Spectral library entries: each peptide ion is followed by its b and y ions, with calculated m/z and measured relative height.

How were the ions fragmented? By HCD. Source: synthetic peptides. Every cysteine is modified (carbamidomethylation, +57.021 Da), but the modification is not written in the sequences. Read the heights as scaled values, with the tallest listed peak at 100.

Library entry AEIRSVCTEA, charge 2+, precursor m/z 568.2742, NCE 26
201.087 92 b2
219.098 13 y2
314.171 3 b3
320.145 18 y3
328.690 11 b6 2+
408.705 16 b7 2+
459.229 19 b8 2+
470.272 14 b4
480.176 16 y4
523.750 20 b9 2+
557.304 6 b5
656.373 76 b6
816.403 100 b7
822.377 10 y7
917.451 100 b8
935.461 18 y8
1046.494 17 b9

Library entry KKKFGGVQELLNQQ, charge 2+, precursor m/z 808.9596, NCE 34
147.076 100 y1
257.197 42 b2
275.135 45 y2
385.292 17 b3
389.178 34 y3
437.269 12 b8 2+
501.790 51 b9 2+
532.361 12 b4
558.332 74 b10 2+
589.382 12 b5
614.874 50 b11 2+
671.896 49 b12 2+
735.925 32 b13 2+
744.912 12 y13 2+
745.472 43 b7
873.531 34 b8
1002.573 47 b9
1115.657 58 b10
1228.741 59 b11
1342.784 28 b12

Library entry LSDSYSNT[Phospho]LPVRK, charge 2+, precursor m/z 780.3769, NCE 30
147.113 5 y1
201.123 12 b2
303.214 9 y2
403.182 10 b4
499.335 100 y4
566.246 6 b5
579.289 5 y9 2+
612.419 28 y5
622.805 10 y10 2+
680.319 9 y11 2+
723.835 13 y12 2+
994.508 28 y8
1157.571 6 y9

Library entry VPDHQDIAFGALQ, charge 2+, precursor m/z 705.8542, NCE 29
147.076 100 y1
260.160 66 y2
331.198 3 y3
388.219 7 y4
403.196 1 b7 2+
438.714 3 b8 2+
449.214 3 b4
512.248 4 b9 2+
535.287 7 y5
540.759 26 b10 2+
576.278 11 b11 2+
577.273 6 b5
606.325 3 y6
632.820 1 b12 2+
692.300 11 b6
805.384 19 b7
876.421 28 b8
1023.489 19 b9
1080.511 20 b10
1151.548 80 b11
1264.632 31 b12

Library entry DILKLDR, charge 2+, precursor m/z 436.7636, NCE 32
175.119 32 y1
229.118 35 b2
266.166 9 y4 2+
290.146 8 y2
322.708 25 y5 2+
342.202 2 b3
379.250 8 y6 2+
403.230 56 y3
470.297 2 b4
531.325 86 y4
583.381 1 b5
644.409 100 y5
698.408 1 b6

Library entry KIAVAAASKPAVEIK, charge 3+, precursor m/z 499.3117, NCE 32
147.113 35 y1
242.186 13 b2
260.197 54 y2
313.223 4 b3
328.703 35 y6 2+
389.239 9 y3
392.750 4 y7 2+
412.292 7 b4
436.266 2 y8 2+
471.785 7 y9 2+
483.329 9 b5
488.308 9 y4
507.303 13 y10 2+
542.822 33 y11 2+
554.366 15 b6
559.345 9 y5
592.356 17 y12 2+
618.869 11 b13 2+
625.403 15 b7
627.874 65 y13 2+
656.398 100 y6
684.417 28 y14 2+
712.435 11 b8
784.493 7 y7
840.530 4 b9
871.525 15 y8
942.562 11 y9
1013.599 9 y10
1084.636 9 y11